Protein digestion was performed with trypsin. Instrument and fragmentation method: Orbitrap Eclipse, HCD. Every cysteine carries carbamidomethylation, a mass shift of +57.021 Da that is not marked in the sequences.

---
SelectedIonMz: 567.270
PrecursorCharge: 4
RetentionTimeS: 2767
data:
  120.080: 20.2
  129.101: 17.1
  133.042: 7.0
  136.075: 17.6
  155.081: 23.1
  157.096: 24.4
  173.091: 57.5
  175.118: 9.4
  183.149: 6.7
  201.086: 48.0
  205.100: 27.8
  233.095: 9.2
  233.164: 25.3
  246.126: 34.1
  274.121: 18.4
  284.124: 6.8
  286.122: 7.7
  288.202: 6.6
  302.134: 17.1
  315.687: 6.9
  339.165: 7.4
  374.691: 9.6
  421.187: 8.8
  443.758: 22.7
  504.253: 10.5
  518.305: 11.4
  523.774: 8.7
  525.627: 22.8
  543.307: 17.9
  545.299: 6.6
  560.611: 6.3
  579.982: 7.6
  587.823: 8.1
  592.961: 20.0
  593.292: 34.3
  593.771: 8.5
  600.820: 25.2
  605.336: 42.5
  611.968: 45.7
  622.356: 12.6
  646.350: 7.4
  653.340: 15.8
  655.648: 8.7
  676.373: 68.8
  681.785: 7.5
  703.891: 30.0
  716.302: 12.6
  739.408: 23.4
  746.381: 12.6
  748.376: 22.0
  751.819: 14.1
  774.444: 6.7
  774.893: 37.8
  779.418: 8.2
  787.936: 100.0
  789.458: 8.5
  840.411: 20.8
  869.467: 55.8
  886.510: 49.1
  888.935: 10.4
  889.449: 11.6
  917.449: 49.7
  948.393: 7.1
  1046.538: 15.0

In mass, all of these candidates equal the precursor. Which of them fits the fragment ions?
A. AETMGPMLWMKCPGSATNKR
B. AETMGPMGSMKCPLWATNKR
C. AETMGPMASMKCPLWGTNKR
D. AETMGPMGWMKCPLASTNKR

D, namely AETMGPMGWMKCPLASTNKR. Matched b and y ion counts: 13 for A, 13 for B, 12 for C and 22 for D.

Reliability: secure
Ion assignments: y6 at 676.373, a2 at 173.091, y16^2+ at 917.449, y8 at 886.510, b2 at 201.086, y16^3+ at 611.968, y5 at 605.336, y13^2+ at 774.893, y15^3+ isotope at 593.292, int. TM-28 at 205.100, int. GP at 155.081, y8^2+ at 443.758, y14^2+ at 840.411, y15^3+ at 592.961, b3 at 302.134, y11^2+ at 653.340, y9 at 1046.538, y12^2+ at 746.381, y4 at 518.305, y15^2+ at 888.935, y1 at 175.118, int. TM at 233.095, y9^2+ at 523.774, y17^3+ at 655.648, y7 at 789.458, y10^2+ at 587.823, int. MGP at 286.122, imm C(cam) at 133.042, b3-18 at 284.124, y14^3+ at 560.611